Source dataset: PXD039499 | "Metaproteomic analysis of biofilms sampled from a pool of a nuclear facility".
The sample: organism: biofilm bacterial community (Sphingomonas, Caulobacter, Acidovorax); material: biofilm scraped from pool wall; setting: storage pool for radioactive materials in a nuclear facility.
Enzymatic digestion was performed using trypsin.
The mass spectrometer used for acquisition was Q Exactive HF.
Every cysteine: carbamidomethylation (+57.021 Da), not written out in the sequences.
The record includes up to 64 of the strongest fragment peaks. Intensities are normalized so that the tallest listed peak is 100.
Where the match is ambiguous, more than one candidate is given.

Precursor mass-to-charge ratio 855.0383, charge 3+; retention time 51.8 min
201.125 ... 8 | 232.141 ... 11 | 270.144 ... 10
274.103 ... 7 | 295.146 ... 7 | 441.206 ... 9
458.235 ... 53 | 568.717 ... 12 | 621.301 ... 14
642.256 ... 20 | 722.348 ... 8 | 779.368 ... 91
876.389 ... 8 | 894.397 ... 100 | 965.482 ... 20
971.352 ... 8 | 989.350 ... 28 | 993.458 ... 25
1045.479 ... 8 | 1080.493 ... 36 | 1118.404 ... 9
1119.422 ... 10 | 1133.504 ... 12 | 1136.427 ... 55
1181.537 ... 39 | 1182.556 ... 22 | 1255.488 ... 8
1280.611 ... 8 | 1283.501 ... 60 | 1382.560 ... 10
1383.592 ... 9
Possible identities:
  ESQDHNYDFFVTSVDGTYPEGR, 0.99
Modified residues: none | Elemental formula: C112H155N29O41 | Calculated mass: 2562.0935 Da | Precursor mass error: -0.2 ppm | Explained intensity: 88% | Cleavages seen: 12 of 21 | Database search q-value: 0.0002 | Neutral mass: 2562.093 Da | Order not fixed by the main ion series: E1-D8, P19-E20, G21-R22
Fragment annotation:
201.125: VT internal
232.141: y2
274.103: DGT internal
295.146: FF internal
441.206: y4-NH3
458.235: y4
568.717: b9 2+
621.301: y5
642.256: b10 2+
722.348: y6
779.368: y7
876.389: y8-H2O
894.397: y8
971.352: b8-H2O
989.350: b8
993.458: y9
1080.493: y10
1118.404: b9-H2O
1119.422: b9-NH3
1136.427: b9
1181.537: y11
1280.611: y12
1283.501: b10
1382.560: b11